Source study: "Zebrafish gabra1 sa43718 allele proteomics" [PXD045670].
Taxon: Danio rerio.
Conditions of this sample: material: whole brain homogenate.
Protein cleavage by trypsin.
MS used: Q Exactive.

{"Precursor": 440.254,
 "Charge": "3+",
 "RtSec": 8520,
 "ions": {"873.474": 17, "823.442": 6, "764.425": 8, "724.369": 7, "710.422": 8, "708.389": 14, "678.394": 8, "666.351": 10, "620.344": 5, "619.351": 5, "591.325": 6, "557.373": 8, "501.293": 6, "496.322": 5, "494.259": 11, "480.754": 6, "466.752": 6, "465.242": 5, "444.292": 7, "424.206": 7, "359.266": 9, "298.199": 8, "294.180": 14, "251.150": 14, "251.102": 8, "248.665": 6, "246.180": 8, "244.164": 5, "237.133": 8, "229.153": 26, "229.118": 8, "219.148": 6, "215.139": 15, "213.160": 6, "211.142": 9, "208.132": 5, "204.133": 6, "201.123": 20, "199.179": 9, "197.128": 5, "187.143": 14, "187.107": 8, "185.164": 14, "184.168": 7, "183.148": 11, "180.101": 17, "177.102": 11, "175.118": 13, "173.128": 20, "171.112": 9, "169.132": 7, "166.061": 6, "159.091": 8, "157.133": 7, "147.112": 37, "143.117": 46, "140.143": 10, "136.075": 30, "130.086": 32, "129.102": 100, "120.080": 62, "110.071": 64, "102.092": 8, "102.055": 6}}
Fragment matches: 147.112 (y1 +K), 246.180 (y2 +V), 359.266 (y3 +L), 496.322 (y4 +H), 248.665 (y4++), 298.199 (y5++ +V), 710.422 (y6 +D), 873.474 (y7 +Y), 501.293 (y8++ +K), 171.112 (b2 +LG), 724.369 (b6), 823.442 (b7 +V), 480.754 (b8++ +H), 129.102 (y1-H2O), 130.086 (y1-NH3), 229.153 (y2-NH3), 591.325 (b5-H2O), 143.117 (a2), 185.164 (int LV-CO), 213.160 (int LV), 237.133 (int VH), 251.150 (int HL), 465.242 (int DVHL), 110.071 (imm(H)), 120.080 (imm(F)), 136.075 (imm(Y))
Call: LGFKYDVHLVK, confident
Mods: none; Molecular formula: C64H99N15O15; Share of listed intensity explained: 61%; Backbone bonds with an ion: 9 of 10; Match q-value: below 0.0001; From protein: Glutamate receptor (si:ch211-251b21.1, B8JLR6); Observed mass: 1317.740 Da; Order not fixed by the main ion series: L1-G2